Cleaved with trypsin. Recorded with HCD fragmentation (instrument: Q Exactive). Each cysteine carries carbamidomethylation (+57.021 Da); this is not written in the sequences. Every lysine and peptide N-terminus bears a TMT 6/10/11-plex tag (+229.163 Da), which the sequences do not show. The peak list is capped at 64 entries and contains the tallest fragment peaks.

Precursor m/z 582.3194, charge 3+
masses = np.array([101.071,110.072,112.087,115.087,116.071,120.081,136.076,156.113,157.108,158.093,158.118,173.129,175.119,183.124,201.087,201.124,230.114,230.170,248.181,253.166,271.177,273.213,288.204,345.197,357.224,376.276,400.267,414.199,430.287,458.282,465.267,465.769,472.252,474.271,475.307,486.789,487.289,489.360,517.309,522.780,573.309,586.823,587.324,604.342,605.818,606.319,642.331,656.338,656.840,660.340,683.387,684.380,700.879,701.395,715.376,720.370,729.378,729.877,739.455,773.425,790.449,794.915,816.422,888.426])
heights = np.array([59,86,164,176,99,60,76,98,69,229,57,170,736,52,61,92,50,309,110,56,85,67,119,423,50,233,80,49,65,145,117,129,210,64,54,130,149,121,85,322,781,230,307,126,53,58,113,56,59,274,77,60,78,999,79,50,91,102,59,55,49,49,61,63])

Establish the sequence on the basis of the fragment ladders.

The precursor at m/z 582.3194, charge 3+, has a neutral mass of 1743.936 Da.

Beginning at water plus a proton (19.018), read the y ions from the C-terminus:
y1 175.119: +156.101 = R
y2 288.204: +113.085 = L/I
y4 517.309: +229.105 = a gap that fits Q + T (order open)
y5 604.342: +87.033 = S
y6 701.395: +97.053 = P
y7 816.422: +115.027 = D
Remainder from the last y ion to MH+: 928.52 = a stretch that the mass alone does not identify

Reading the b ions from the N-terminus, with a proton (1.007) as the start:
b1 345.197: +344.190 = D with the terminal +229.16
b2 458.282: +113.085 = L/I
b3 573.309: +115.027 = D
b4 660.340: +87.031 = S
b5 773.425: +113.085 = L/I

Given the precursor mass, the b ion at 773.425 and the y ion at 816.422 break bonds that are 156.10 apart: R

These singly charged ions give only part of the sequence: DLDSLRDPS[229.105]LR. Mass does not tell L from I, so L stands for either.

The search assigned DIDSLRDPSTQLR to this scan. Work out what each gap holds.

Gap 229.105 -> TQ (229.106)
Its calculated mass is 1743.932 Da, and the precursor gives 1743.936.

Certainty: 0.99
Labelled peaks:
| m/z | ion |
|---|---|
| 701.395 | y6 |
| 573.309 | b3 |
| 175.119 | y1 |
| 345.197 | b1 |
| 522.780 | b7(2+) |
| 230.170 | intact tag |
| 587.324 | y10(2+)+i |
| 660.340 | b4 |
| 586.823 | y10(2+) |
| 158.093 | y1-NH3 |
| 472.252 | int(DSLR) |
| 173.129 | int(SL-CO) |
| 112.087 | R-NH3 immonium |
| 458.282 | b2 |
| 465.769 | b6(2+)+i |
| 604.342 | y5 |
| 288.204 | y2 |
| 465.267 | b6(2+) |
| 642.331 | b4-H2O |
| 729.877 | b11(2+)+i |
| 201.124 | int(SL) |
| 729.378 | b11(2+) |
| 271.177 | y2-NH3 |
| 517.309 | y4 |
| 700.879 | y12(2+) |
| 683.387 | y6-H2O |
| 157.108 | y1-H2O |
| 430.287 | a2 |
| 816.422 | y7 |
| 101.071 | Q immonium |
| 656.840 | b10-H2O(2+)+i |
| 606.319 | b9-H2O(2+)+i |
| 656.338 | b10-H2O(2+) |
| 773.425 | b5 |
| 605.818 | b9-H2O(2+) |
| 230.114 | int(TQ) |
| 357.224 | int(SLR) |
| 720.370 | b11-H2O(2+) |
| 414.199 | int(PSTQ) |